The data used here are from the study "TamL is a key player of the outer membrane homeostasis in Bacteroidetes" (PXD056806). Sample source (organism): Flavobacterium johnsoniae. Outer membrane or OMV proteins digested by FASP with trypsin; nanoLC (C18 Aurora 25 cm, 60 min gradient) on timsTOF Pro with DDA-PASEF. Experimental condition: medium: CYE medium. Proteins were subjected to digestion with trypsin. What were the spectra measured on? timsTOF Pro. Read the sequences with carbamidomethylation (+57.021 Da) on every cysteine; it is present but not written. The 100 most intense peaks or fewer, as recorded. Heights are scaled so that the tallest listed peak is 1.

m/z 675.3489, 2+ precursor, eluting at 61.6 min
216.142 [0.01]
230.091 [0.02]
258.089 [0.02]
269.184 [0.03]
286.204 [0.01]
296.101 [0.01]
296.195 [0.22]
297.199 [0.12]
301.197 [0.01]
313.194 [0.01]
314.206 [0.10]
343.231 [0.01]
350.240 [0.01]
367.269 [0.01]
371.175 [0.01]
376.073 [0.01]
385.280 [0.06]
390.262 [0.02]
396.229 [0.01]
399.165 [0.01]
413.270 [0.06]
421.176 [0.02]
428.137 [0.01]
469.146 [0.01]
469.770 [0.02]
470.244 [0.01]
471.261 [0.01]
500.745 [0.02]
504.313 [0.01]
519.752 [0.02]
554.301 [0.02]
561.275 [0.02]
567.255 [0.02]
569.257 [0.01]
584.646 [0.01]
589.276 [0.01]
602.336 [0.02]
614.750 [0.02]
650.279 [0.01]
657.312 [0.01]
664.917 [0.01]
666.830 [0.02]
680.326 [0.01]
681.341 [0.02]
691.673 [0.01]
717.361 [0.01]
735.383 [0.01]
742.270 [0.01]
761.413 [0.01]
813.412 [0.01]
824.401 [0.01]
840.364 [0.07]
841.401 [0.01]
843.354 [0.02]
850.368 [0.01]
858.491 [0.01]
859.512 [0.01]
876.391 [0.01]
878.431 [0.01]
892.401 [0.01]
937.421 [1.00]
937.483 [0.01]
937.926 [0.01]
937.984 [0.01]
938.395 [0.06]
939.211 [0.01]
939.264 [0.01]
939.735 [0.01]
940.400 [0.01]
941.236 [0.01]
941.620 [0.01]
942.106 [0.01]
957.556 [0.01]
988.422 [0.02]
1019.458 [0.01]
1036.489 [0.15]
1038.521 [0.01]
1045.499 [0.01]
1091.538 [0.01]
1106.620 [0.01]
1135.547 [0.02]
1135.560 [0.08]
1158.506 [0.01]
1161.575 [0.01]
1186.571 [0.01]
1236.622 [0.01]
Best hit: LTVVPCLNYDR
Match confidence: 99%
Calculated mass: 1348.6809 Da | Bond coverage: 7 of 10 | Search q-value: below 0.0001 | Source protein: Uncharacterized conserved protein YbbC, DUF1343 family (SAMN05444388_102366, A0A1M5J326)
Annotation:
m/z 567.255: y4
m/z 680.326: y5
m/z 840.364: y6
m/z 937.421: y7
m/z 1036.489: y8
m/z 1135.560: y9
m/z 1236.622: y10
m/z 314.206: b3
m/z 413.270: b4
m/z 1019.458: y8-NH3
m/z 296.195: b3-H2O
m/z 385.280: a4
m/z 666.830: p-NH3²⁺
m/z 258.089: int PC
m/z 371.175: int PCL
m/z 470.244: int VPCL